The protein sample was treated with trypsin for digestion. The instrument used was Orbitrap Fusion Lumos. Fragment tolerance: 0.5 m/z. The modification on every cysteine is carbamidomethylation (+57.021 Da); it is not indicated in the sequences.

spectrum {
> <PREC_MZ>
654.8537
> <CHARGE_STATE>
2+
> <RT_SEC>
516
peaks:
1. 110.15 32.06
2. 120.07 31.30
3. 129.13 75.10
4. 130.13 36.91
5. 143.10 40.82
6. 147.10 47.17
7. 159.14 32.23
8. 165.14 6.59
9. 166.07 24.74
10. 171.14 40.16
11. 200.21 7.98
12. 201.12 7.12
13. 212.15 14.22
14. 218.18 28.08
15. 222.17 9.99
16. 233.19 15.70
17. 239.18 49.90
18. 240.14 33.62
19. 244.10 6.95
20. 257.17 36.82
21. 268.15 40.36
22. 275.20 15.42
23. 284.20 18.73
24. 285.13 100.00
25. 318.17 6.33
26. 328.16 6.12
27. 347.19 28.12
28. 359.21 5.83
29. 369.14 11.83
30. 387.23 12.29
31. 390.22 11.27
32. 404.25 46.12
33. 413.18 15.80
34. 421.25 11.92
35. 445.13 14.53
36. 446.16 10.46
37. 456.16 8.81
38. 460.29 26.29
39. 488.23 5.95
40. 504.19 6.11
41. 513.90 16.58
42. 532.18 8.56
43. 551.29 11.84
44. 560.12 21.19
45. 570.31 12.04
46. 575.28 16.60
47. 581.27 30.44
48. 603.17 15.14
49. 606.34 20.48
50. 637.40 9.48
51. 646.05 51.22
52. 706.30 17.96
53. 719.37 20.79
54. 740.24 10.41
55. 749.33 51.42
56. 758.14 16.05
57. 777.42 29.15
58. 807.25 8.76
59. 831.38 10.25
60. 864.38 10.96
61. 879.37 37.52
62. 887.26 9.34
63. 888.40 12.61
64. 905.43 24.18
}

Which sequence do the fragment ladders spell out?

Precursor neutral mass is 1307.693 Da (m/z 654.8537, charge state 2+).

For the y series, read from the C-terminus and start from water plus a proton (19.018):
y1 147.10: +128.08 = K/Q
y3 347.19: +200.09 = a gap that could be A + E, or L/I + S, or T + V
y4 460.29: +113.10 = L/I
y5 575.28: +114.99 = D
y6 706.30: +131.02 = M
y7 777.42: +71.12 = A
y8 905.43: +128.01 = K/Q
MH+ minus the last y ion: 403.27 = a gap, not read here

b series from the N-terminal end, starting value H+ (1.007):
b2 257.17: +256.16 = maybe K/Q + K/Q
b3 404.25: +147.08 = F
b4 532.18: +127.93 = K/Q
b5 603.17: +70.99 = A

So far the sequence reads {256.16}F(K/Q)AMDL{200.09}(K/Q), with masses in place of the unread parts. L stands for leucine or isoleucine, which have the same mass.

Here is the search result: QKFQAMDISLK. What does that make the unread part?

- QK: calculated 256.154, observed 256.16
- SL: calculated 200.116, observed 200.09
Calculated mass 1307.691 Da; observed 1307.693 Da.

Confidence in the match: 0.99
Fragment annotation: 147.10 y1 | 347.19 y3 | 460.29 y4 | 575.28 y5 | 706.30 y6 | 777.42 y7 | 905.43 y8 | 257.17 b2 | 404.25 b3 | 532.18 b4 | 603.17 b5 | 129.13 y1-H2O | 888.40 y8-NH3 | 239.18 b2-H2O | 387.23 b3-NH3 | 831.38 b7-H2O | 504.19 a4 | 646.05 precursor-H2O^2 | 120.07 imm(F)